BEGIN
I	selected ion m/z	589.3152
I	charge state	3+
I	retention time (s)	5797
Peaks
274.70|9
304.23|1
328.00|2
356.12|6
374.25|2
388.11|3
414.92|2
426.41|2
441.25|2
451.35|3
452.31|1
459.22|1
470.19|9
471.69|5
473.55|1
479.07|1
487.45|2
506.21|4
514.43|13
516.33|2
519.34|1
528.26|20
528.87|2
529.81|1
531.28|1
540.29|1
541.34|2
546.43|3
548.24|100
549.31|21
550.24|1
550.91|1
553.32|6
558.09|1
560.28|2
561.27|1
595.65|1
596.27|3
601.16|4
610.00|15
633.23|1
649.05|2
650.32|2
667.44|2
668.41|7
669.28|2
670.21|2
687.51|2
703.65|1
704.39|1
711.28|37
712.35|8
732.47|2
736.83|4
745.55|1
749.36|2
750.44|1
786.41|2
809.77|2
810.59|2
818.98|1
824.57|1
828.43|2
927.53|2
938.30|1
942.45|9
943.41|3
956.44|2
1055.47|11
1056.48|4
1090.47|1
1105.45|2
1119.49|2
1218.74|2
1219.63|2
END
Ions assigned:
mz,ion
548.24,y4
274.70,y4(2+)
711.28,y5 +Y
356.12,y5(2+)
668.41,b6
828.43,b7 +C[+57.0215]
414.92,b7(2+)
942.45,b8 +N
471.69,b8(2+)
1055.47,b9 +L
528.26,b9(2+)
610.00,b10(2+) +Y
470.19,b4 or y7(2+)
549.31,y4+i
669.28,b6+i
712.35,y5+i
943.41,b8+i
1056.48,b9+i
Candidate: KIDIVVC[+57.0215]NLYPFRE [confident]
Mods: carbamidomethylation on C7
Calculated monoisotopic mass: 1764.9233 Da
Precursor error: +0.3 ppm
Explained intensity: 70%
Bond coverage: 5 of 13
Protein match: Bifunctional purine biosynthesis protein ade10 (ade10, O74928)
Position in protein: 91-104
Organism: Schizosaccharomyces pombe

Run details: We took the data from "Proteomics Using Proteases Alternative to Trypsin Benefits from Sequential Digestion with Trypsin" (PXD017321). Species of origin: Schizosaccharomyces pombe OY26. The sample: strain: oy26; material: whole cell lysate; extract: in-gel digest with GluC. The proteins had been digested by Glu-C. The spectra come from LTQ Orbitrap Elite, and fragmentation was by CID. Fragment tolerance: 0.5 m/z.